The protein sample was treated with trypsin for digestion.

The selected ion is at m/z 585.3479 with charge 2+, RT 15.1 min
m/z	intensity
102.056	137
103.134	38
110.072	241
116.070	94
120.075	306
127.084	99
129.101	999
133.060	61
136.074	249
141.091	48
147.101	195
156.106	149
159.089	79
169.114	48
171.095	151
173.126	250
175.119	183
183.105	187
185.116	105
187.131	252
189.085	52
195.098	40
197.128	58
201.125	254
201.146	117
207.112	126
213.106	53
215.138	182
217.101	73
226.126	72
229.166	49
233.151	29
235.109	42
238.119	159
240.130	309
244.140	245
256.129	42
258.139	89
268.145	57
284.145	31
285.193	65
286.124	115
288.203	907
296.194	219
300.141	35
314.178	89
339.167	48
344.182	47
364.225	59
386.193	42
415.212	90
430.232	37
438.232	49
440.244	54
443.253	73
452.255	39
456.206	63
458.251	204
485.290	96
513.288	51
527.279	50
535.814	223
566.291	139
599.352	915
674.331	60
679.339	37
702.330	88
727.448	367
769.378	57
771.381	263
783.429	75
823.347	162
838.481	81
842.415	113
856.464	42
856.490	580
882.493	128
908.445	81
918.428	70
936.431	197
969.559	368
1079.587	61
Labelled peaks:
y1: 175.12
y2: 288.20
y5: 599.35
y6: 727.45
y6++: 364.23
y7: 856.49
y8++: 485.29
y9++: 535.81
b2: 201.13
b4: 443.25
b8: 882.49
y7-H2O: 838.48
b3-H2O: 296.19
a2: 173.13
int TIE: 344.18
imm(E): 102.06
Call: VTIEKPVDLR
Confidence: confident
Error: -0.3 ppm | Explained intensity: 36% | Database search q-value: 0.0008